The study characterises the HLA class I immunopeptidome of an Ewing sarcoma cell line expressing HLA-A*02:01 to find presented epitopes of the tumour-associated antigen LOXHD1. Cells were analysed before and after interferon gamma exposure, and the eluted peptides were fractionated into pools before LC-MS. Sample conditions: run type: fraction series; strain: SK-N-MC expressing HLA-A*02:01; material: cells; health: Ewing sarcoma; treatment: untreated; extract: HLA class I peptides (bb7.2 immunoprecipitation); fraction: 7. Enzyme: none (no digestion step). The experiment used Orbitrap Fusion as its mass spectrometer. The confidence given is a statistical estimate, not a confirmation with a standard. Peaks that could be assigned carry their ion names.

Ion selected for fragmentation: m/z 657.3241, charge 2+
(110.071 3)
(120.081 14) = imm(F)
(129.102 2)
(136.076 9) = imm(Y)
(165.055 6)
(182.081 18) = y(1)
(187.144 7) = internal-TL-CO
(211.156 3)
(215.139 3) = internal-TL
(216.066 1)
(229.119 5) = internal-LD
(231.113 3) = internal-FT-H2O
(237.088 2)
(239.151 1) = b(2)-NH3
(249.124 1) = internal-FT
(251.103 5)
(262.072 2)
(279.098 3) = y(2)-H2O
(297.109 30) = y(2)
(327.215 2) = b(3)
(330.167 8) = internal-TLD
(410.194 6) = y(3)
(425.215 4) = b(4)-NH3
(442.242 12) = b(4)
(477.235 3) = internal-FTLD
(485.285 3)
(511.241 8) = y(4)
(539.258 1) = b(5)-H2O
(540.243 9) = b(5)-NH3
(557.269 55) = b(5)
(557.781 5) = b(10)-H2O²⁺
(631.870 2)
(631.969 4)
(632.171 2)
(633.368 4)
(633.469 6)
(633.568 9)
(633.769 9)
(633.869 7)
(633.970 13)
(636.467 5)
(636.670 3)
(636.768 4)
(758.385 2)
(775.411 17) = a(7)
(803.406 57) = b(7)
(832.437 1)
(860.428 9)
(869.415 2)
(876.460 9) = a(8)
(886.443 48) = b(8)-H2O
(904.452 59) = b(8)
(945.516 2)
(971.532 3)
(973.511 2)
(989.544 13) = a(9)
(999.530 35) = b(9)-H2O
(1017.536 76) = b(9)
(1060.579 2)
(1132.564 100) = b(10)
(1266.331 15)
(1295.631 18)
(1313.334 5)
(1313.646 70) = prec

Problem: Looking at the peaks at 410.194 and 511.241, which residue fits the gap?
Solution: The two peaks differ by 101.047; this matches threonine (T), residue mass 101.048.

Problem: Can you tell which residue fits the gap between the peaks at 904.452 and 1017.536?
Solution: A residue mass of 113.084, that of leucine or isoleucine (L/I), matches the observed gap of 113.084.

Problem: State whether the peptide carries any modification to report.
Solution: No, there is none to report.

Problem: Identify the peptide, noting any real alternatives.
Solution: RVADDVFTLDY
Posterior probability: 99%

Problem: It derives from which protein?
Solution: Tubby-related protein 3 (TULP3, O75386), residues 408 to 418.